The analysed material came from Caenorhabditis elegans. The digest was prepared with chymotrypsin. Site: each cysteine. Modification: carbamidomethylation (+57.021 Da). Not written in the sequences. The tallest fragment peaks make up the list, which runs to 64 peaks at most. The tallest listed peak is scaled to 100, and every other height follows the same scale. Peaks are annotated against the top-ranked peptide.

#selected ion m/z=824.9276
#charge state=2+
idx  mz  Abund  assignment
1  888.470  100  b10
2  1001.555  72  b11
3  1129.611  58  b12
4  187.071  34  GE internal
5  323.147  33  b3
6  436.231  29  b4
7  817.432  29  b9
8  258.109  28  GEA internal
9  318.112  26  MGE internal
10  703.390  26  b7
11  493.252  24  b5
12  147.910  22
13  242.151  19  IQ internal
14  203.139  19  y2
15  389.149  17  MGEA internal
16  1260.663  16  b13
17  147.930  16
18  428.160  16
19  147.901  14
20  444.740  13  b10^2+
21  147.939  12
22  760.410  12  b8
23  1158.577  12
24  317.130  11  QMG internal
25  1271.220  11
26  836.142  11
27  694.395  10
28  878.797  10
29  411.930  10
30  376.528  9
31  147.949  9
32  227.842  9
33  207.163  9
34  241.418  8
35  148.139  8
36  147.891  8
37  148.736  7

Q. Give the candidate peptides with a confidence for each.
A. ANHLGPLGGAIQMGEAL [almost certain]